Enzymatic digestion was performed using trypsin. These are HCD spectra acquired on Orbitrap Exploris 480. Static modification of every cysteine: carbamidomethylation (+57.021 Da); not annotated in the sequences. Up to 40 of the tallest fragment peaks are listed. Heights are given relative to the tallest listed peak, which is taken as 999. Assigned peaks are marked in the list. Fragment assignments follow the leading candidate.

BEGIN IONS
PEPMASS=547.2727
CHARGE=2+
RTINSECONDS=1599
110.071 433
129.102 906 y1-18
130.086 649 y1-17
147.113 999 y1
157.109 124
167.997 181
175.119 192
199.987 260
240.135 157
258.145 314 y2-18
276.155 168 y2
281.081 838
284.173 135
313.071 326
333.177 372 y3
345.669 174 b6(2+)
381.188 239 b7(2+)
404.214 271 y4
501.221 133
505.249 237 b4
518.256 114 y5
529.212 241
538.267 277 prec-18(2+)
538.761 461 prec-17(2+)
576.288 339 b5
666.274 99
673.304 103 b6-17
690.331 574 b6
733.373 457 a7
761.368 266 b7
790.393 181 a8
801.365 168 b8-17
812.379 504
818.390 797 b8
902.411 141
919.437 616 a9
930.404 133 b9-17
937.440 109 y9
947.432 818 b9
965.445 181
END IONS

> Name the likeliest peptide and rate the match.
RYGQANAGEK (prob. 99%)